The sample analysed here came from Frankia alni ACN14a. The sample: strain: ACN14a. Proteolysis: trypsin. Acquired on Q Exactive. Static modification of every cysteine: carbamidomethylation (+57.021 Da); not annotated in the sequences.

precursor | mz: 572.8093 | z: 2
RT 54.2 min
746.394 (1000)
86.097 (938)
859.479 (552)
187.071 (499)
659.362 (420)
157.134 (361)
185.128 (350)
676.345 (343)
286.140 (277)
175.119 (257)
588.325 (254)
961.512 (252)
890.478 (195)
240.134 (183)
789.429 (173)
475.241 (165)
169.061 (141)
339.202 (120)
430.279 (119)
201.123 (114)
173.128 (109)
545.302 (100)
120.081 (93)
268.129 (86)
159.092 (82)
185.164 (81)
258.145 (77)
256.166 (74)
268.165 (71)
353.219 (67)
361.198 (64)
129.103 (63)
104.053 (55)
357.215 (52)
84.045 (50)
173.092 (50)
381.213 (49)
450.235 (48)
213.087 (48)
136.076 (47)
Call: EGVLSALNWR [near certain, 99%]
Modifications: none
Calculated monoisotopic mass: 1143.6037 Da
Mass error: +0.3 ppm
Matched intensity: 64%
From protein: Helicase (FRAAL0248, Q0RU19)
Organism: Frankia alni
Stretches of unproven order: E1-G2
Marked peaks: 175.119 is y1, 361.198 is y2, 475.241 is y3, 588.325 is y4, 659.362 is y5, 746.394 is y6, 859.479 is y7, 187.071 is b2, 286.140 is b3, 169.061 is b2-H2O, 268.129 is b3-H2O, 381.213 is b4-H2O, 258.145 is a3, 173.128 is int LS-CO, 201.123 is int LS, 84.045 is Imm-E-H2O, 86.097 is Imm-L/I, 159.092 is Imm-W
Probably co-isolated: ALATIMDAIAR (2+, m/z 573.32): 185.128 is b2, 256.166 is b3, 357.215 is b4, 430.279 is y4, 545.302 is y5, 676.345 is y6, 789.429 is y7, 890.478 is y8, 961.512 is y9